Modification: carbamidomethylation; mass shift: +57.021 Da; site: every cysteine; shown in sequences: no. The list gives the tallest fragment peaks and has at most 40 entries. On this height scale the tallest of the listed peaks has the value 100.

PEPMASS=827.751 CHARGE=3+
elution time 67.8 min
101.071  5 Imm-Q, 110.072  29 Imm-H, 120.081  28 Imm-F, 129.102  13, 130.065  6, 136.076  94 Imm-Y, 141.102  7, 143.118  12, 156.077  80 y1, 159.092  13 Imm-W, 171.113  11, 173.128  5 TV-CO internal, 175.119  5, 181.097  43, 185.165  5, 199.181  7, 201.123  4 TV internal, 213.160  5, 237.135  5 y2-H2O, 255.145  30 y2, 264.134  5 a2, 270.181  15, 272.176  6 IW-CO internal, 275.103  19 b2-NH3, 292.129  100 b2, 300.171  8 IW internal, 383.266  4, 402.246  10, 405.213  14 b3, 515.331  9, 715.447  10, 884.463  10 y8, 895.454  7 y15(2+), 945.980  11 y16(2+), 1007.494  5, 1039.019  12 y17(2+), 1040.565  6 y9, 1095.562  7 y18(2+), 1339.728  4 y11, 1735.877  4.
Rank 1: YQIWTSFTDWLRPGFQTVVH (prob. 0.90)
Calculated monoisotopic mass: 2480.2277 Da; Precursor neutral mass: 2480.231 Da; Residues the ladder does not order: Y1-Q2, S6-D9, W10-L11, P13-V18

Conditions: The peptides come from proteins digested with trypsin. Instrument | Q Exactive HF-X.